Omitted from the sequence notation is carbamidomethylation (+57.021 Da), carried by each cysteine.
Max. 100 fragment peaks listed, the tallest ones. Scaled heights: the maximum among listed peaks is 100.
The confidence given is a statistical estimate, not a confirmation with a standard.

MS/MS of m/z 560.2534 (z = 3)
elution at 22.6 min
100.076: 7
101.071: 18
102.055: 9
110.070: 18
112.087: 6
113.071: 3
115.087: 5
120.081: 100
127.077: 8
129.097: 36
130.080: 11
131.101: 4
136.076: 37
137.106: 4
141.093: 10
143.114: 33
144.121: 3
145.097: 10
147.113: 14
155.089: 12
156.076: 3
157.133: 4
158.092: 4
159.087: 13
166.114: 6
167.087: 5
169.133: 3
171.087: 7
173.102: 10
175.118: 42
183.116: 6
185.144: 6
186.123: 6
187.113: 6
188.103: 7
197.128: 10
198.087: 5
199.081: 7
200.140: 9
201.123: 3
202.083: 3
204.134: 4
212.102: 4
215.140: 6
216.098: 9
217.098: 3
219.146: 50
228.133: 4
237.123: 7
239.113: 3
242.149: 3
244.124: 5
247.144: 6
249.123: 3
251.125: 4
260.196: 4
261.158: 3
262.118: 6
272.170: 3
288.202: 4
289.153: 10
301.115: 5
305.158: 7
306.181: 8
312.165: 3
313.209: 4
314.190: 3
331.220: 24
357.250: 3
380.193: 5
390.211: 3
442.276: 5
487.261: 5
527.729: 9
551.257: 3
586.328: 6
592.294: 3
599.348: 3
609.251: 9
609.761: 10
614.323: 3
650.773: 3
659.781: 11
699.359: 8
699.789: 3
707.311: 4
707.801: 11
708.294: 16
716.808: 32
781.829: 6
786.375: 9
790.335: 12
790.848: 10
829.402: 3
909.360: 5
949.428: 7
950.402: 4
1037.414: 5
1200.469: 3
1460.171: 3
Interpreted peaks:
102.055 imm. E
112.087 imm. R-NH3
120.081 imm. F
136.076 imm. Y
158.092 y(1)-NH3
166.114 y(2)^2
175.118 y(1)
188.103 internal NT-CO
198.087 internal NT-H2O
202.083 internal SN
216.098 internal NT
219.146 a(2)
247.144 b(2)
262.118 internal FN
305.158 y(4)^2
313.209 y(2)-H2O
314.190 y(2)-NH3
331.220 y(2)
527.729 y(8)^2
609.251 y(9)^2
650.773 y(10)-H2O^2
659.781 y(10)^2
707.311 y(5)-NH3
707.801 y(11)-H2O^2
708.294 y(11)-NH3^2
716.808 y(11)^2
781.829 y(12)-NH3^2
790.335 y(12)^2
950.402 y(7)-NH3
1037.414 y(8)-NH3
Peptide matches:
1. VFNTYSNEDYDRR (very strong, 99%)
Modified residues: none
Monoisotopic mass: 1677.7383 Da
Precursor mass error: +0.0 ppm
Bonds covered: 8 of 12
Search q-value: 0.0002
Source protein: Neurabin-1 (PPP1R9A, Q9ULJ8)
Location: 466-478
Residues the ladder does not order: S6-D9, Y10-D11

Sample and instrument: The biological source of the sample is Homo sapiens. Sample conditions: strain: U2OS; material: cells; genotype: stable expression of 3xFlag-tagged C3orf33; treatment: anti-Flag affinity purification; medium: DMEM high glucose with 10% FBS; extract: anti-Flag bead eluate (3xFlag peptide competition). Proteins were digested with trypsin. Analysis was carried out on Q Exactive.